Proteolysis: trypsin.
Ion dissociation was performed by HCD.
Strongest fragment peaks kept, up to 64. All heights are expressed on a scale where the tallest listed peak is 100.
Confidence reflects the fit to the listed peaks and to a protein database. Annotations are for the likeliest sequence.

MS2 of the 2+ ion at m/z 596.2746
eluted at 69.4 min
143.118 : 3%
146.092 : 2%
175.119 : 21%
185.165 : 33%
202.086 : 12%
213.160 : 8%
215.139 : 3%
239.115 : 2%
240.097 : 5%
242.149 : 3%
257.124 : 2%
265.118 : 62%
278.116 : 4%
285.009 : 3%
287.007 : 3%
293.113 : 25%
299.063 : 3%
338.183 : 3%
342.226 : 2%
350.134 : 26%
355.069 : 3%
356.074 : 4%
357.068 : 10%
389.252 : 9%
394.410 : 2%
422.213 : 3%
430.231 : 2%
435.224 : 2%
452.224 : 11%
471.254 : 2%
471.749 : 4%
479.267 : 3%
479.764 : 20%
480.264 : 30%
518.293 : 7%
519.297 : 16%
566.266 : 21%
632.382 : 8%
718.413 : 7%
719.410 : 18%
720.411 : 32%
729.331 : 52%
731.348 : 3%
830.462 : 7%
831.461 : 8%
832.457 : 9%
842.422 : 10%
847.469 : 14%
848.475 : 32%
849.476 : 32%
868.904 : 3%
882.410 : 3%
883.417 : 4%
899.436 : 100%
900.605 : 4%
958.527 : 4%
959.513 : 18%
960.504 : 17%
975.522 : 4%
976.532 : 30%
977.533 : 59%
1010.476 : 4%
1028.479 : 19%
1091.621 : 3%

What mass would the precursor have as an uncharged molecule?
1190.535 Da. Working: subtract the proton mass 1.00728 from the m/z, then multiply by 2.

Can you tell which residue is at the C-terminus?
R = arginine.

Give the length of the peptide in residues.
It has 9 residues.

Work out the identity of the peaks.
175.119 -> y(1), 265.118 -> a(2), 278.116 -> internal-YN, 293.113 -> b(2), 338.183 -> y(2), 350.134 -> b(3), 452.224 -> y(3), 566.266 -> y(4), 729.331 -> y(5), 842.422 -> y(6), 882.410 -> y(7)-NH3, 883.417 -> y(7)-NH3 isotope, 899.436 -> y(7), 1010.476 -> y(8)-H2O, 1028.479 -> y(8)

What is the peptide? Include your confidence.
YEGLYNNYR
Match probability: 99%
Other candidates: none

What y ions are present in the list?
y1, y2, y3, y4, y5, y6, y7 and y8.

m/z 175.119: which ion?
m/z 175.119 is y(1): the last residue (R), charge 1+.

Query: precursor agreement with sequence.
From the calculated m/z, 596.2751, an error of -0.8 ppm follows.

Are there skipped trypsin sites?
Zero missed sites.